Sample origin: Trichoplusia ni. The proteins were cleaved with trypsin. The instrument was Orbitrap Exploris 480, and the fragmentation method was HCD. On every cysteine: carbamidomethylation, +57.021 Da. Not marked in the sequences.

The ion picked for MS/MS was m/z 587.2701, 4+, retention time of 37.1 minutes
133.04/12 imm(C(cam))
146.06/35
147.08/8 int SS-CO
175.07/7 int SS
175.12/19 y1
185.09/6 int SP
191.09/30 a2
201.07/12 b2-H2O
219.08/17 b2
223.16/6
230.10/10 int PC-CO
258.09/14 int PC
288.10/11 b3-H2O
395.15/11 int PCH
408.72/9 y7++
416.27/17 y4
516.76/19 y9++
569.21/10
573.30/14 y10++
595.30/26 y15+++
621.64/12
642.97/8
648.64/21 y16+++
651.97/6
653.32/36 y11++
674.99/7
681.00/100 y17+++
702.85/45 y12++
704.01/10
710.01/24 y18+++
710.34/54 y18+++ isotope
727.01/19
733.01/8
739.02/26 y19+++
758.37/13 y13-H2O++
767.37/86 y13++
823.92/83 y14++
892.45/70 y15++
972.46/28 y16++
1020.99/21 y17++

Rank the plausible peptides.
MSSPCHIEVCLSEREDAVAR (99%)

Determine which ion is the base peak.
For m/z 681.00, the assignment is y17+++: the last 17 residues (PCHIEVCLSEREDAVAR), charge 3+.

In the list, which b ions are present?
b2.

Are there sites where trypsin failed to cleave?
1, namely after R14.

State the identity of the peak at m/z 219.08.
The peak at m/z 219.08 is b2: the first 2 residues (MS), charge 1+.